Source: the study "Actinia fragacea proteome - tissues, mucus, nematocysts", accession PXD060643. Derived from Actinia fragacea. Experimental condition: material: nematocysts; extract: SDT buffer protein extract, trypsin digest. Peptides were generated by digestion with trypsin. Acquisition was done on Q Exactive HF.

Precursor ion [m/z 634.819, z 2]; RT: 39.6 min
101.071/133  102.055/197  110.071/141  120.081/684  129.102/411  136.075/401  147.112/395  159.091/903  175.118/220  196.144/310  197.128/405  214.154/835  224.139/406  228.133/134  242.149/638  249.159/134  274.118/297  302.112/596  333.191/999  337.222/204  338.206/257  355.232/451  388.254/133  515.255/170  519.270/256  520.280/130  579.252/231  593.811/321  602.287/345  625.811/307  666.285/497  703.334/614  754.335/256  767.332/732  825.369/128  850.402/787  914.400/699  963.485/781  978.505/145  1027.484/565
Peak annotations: 101.071 (a1), 102.055 (immonium E), 120.081 (immonium F), 175.118 (y1), 214.154 (a2), 224.139 (b2-H2O), 242.149 (b2), 337.222 (b3-H2O), 338.206 (b3-NH3), 355.232 (b3), 515.255 (y5-CH4SO), 579.252 (y5), 602.287 (y6-CH4SO), 625.811 (precursor-H2O 2+), 666.285 (y6), 703.334 (y7-CH4SO), 767.332 (y7), 850.402 (y8-CH4SO), 914.400 (y8), 963.485 (y9-CH4SO), 1027.484 (y9)
Leading candidate: QLLFTSGAEM(ox)R (confidence 0.99)
Share of listed intensity explained: 60%
From protein: Fructose-bisphosphate aldolase (LOC116288771, A0A6P8H7K2)
Position in protein: 58-68
Order not fixed by the main ion series: Q1-L2, G7-M10